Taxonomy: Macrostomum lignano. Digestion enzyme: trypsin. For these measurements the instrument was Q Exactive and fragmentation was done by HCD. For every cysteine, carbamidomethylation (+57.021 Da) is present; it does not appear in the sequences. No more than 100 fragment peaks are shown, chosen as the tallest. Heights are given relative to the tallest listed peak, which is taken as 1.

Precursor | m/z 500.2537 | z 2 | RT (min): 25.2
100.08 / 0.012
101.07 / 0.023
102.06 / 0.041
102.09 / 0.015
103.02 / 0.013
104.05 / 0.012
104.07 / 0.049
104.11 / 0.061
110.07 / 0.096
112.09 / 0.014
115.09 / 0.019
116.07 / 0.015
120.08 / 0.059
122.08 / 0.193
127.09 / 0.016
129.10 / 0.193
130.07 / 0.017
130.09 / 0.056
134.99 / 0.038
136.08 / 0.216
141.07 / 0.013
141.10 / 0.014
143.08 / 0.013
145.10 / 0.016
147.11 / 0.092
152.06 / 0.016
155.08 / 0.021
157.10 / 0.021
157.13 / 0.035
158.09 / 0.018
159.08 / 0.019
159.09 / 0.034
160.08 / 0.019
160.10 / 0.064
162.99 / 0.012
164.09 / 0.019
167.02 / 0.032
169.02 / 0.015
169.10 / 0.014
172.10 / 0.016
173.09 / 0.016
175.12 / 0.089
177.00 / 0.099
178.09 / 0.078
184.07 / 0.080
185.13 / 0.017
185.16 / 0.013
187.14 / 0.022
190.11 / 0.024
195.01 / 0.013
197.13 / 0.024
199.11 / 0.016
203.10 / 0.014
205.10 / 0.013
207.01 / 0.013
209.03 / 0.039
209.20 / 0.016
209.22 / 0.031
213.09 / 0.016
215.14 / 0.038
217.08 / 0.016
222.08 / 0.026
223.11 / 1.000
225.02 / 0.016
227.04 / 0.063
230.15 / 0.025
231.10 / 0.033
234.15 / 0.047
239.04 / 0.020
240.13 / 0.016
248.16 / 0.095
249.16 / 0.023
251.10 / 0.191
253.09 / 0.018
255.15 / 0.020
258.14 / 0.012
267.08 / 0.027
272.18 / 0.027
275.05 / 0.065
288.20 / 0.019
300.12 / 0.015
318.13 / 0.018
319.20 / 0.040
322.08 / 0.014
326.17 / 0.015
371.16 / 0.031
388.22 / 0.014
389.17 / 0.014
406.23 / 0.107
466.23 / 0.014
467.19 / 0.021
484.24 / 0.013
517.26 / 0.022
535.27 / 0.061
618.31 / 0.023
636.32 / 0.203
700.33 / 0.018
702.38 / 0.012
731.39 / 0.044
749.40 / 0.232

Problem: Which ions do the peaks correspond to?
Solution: 102.06 = Imm-E; 129.10 = y(1)-18; 130.09 = y(1)-17; 136.08 = Imm-Y; 141.07 = internal-SA-18; 145.10 = internal-AT-28; 147.11 = y(1); 155.08 = internal-AT-18; 159.08 = internal-SA; 173.09 = internal-AT; 187.14 = internal-LT-28; 197.13 = internal-LT-18; 203.10 = internal-TE-28; 213.09 = internal-TE-18; 215.14 = internal-LT; 217.08 = internal-ES; 223.11 = a(2); 230.15 = y(2)-18; 231.10 = internal-TE; 248.16 = y(2); 251.10 = b(2); 300.12 = internal-TES-18; 318.13 = internal-TES; 319.20 = y(3); 388.22 = y(4)-18; 389.17 = internal-TESA; 406.23 = y(4); 517.26 = y(5)-18; 535.27 = y(5); 618.31 = y(6)-18; 636.32 = y(6); 731.39 = y(7)-18; 749.40 = y(7)

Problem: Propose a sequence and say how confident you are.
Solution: SYLTESATK
ID confidence: confident, 99%

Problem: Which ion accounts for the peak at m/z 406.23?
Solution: The m/z 406.23 peak is y(4), meaning the last 4 residues (SATK), charge 1+.